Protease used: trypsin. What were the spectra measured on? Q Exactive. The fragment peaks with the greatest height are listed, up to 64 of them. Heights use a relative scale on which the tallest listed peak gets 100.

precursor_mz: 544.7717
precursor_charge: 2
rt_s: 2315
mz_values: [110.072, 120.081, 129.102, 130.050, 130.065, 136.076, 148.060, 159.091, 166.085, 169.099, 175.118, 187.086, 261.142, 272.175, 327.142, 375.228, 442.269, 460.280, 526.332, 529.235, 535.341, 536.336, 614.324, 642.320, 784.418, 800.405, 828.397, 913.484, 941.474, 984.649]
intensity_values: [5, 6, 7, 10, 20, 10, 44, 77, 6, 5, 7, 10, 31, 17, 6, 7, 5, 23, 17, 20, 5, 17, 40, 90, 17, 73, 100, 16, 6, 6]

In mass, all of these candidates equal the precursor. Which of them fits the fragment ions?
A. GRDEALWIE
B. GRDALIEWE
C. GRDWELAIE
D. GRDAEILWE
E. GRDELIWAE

It is A, GRDEALWIE. The counts of b and y ions that match are 6 for A, 2 for B, 4 for C, 4 for D and 2 for E.

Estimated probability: 98%
Fragment matches: 130.050 [y1-H2O]; 148.060 [y1]; 159.091 [imm. W]; 261.142 [y2]; 529.235 [b5]; 614.324 [a6]; 642.320 [b6]; 800.405 [a7]; 828.397 [b7]; 913.484 [a8]; 941.474 [b8]